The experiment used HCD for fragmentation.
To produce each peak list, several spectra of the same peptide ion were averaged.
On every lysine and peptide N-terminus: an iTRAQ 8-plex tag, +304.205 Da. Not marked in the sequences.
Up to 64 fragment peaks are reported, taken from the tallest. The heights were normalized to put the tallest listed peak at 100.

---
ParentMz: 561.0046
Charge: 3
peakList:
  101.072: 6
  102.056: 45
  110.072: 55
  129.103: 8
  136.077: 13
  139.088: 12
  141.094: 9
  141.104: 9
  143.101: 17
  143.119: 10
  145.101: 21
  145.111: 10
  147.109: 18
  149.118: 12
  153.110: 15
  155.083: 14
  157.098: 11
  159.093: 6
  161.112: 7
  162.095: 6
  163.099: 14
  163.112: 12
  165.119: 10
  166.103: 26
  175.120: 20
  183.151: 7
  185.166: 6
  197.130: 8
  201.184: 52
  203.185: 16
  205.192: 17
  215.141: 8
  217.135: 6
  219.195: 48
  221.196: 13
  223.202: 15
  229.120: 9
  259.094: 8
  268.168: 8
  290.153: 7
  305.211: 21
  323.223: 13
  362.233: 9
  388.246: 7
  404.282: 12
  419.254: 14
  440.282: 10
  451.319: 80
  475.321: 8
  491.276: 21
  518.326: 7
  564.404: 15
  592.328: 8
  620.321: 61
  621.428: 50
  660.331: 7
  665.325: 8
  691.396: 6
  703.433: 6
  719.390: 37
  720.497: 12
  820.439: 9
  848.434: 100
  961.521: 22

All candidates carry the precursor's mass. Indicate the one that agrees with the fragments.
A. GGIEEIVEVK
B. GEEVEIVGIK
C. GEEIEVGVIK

Option B. b and y ions matched in the spectrum: 3 for A, 10 for B and 7 for C.

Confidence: high, 99%
Matched peaks: 451.319 y1 +K, 564.404 y2 +I, 621.428 y3 +G, 720.497 y4 +V, 362.233 b1 +G, 491.276 b2 +E, 620.321 b3 +E, 719.390 b4 +V, 848.434 b5 +E, 961.521 b6 +I, 592.328 a3, 691.396 a4, 820.439 a5, 102.056 imm(E), 305.211 cleaved tag